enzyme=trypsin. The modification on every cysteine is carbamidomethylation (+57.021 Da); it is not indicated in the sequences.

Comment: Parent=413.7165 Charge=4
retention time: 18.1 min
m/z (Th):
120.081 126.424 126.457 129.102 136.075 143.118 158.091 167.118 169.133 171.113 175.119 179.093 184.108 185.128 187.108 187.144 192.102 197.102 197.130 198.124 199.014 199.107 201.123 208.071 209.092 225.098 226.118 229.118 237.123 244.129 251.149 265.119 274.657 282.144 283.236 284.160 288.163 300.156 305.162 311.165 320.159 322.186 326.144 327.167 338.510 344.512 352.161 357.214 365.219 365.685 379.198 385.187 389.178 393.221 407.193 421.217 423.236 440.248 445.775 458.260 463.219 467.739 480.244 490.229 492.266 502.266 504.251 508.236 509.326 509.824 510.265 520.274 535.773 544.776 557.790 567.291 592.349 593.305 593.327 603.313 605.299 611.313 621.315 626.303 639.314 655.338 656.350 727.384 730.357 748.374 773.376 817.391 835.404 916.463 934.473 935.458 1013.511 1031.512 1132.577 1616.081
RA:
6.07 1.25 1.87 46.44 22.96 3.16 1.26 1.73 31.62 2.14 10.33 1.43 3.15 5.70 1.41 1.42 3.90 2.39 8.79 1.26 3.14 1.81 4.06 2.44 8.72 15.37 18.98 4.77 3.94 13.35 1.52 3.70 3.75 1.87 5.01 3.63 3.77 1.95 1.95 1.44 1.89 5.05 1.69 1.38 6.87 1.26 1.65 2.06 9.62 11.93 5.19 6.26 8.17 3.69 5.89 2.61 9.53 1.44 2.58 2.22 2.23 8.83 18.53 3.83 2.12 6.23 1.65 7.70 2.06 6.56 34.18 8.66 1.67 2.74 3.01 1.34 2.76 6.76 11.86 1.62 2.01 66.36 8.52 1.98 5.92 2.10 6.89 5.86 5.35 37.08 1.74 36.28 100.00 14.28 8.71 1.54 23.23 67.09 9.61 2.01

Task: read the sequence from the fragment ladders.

The precursor ion at m/z 413.7165 carries charge 4+, so its neutral mass is 1650.837 Da.

From a start of water plus a proton (19.018), the y ions read from the C-terminal end:
y1 175.119: +156.101 = R
y2 322.186: +147.067 = F
y3 423.236: +101.050 = T
y4 510.265: +87.029 = S
y5 611.313: +101.048 = T
y6 748.374: +137.061 = H
y7 835.404: +87.030 = S
y8 934.473: +99.069 = V
y9 1031.512: +97.039 = P
y10 1132.577: +101.065 = T
From the end of the y ladder to the whole peptide (MH+): 519.27 = unidentified residues

b ladder (N-terminus first), start = proton (1.007):
b2 229.118: +228.111 = tentatively D + L/I, or E + V, or M + P, order unknown
b3 357.214: +128.096 = K
b4 520.274: +163.060 = Y
b5 621.315: +101.041 = T

Together the steps give [228.111 Da]KYTPVSHTSTFR, with each open stretch written as its mass.

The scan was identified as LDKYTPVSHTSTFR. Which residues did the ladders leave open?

LD accounts for the 228.111 gap (calc. 228.111).
Calculated mass 1650.837 Da; observed 1650.837 Da.

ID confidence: 0.99
Peaks accounted for: imm. F = 120.081 | imm. Y = 136.075 | y1-17 = 158.091 | int PV-28 = 169.133 | int TP-28 = 171.113 | y1 = 175.119 | int VS = 187.108 | int SH-28 = 197.102 | int PV = 197.130 | int TP = 199.107 | a2 = 201.123 | int SH = 225.098 | b2 = 229.118 | int YT-28 = 237.123 | int DK = 244.129 | int YT = 265.119 | int PVS = 284.160 | y2-17 = 305.162 | b5(2+) = 311.165 | y2 = 322.186 | int SHT = 326.144 | y9(3+) = 344.512 | b3 = 357.214 | y6-18(2+) = 365.685 | int DKY = 407.193 | int PVSH = 421.217 | y3 = 423.236 | y8(2+) = 467.739 | b4-18 = 502.266 | int DKYT = 508.236 | y4 = 510.265 | b4 = 520.274 | y10-18(2+) = 557.790 | y5-18 = 593.305 | a5 = 593.327 | b5-18 = 603.313 | y5 = 611.313 | b5 = 621.315 | y11-18(2+) = 639.314 | y6-18 = 730.357 | y6 = 748.374 | y7-18 = 817.391 | y7 = 835.404 | y8-18 = 916.463 | y8 = 934.473 | y9-18 = 1013.511 | y9 = 1031.512 | y10 = 1132.577